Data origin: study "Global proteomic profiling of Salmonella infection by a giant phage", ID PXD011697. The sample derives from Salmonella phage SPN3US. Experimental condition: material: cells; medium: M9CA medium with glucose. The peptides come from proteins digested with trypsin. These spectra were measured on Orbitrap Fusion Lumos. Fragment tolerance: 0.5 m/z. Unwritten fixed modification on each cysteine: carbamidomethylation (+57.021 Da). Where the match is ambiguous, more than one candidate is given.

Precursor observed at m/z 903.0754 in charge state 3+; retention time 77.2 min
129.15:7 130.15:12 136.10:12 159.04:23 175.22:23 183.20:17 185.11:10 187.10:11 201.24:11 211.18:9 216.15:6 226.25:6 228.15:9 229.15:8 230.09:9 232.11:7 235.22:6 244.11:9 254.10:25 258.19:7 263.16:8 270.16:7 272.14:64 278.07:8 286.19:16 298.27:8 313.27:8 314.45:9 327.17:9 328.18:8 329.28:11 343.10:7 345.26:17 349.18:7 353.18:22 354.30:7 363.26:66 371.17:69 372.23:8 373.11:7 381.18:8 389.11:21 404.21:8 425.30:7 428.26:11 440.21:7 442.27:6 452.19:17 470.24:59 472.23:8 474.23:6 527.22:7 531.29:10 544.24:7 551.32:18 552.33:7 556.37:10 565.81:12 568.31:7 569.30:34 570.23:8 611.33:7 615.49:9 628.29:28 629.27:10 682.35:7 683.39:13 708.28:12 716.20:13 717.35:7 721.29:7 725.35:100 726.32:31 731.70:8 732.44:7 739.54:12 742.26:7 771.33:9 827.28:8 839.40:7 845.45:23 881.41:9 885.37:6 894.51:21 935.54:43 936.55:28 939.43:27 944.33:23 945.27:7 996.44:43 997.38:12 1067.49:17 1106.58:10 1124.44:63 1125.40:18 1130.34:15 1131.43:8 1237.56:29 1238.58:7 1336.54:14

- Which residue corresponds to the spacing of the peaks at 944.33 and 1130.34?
  The spacing comes out at 186.01. That corresponds to tryptophan (W), residue mass 186.08.

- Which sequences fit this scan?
  PMCPDDEVWVADADGNPLPPGEIGR [secure, 99%]

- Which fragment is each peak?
  159.04 Imm-W; 175.22 y1; 232.11 y2; 327.17 y3-H2O; 345.26 y3; 363.26 y7++; 371.17 b3-H2O; 372.23 b3-H2O iso1; 389.11 b3; 474.23 y4; 531.29 y5; 628.29 y6; 629.27 y6 iso1; 708.28 b12++ or y7-NH3; 716.20 b6; 717.35 b6 iso1; 725.35 y7; 726.32 y7 iso1; 827.28 b7-H2O; 935.54 y9; 936.55 y9 iso1; 944.33 b8; 945.27 b8 iso1; 996.44 y19++; 1106.58 y11; 1130.34 b9; 1131.43 b9 iso1

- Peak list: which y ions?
  y1, y2, y3, y4, y5, y6, y7, y9, y11 and y19.

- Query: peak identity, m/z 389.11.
  The peak at m/z 389.11 is assigned to b3, which represents the first 3 residues (PMC), charge 1+.

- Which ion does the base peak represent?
  m/z: 725.35 | Ion: y7 | Description: the last 7 residues (PPGEIGR), charge 1+

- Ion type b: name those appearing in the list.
  b3, b6, b8 and b9.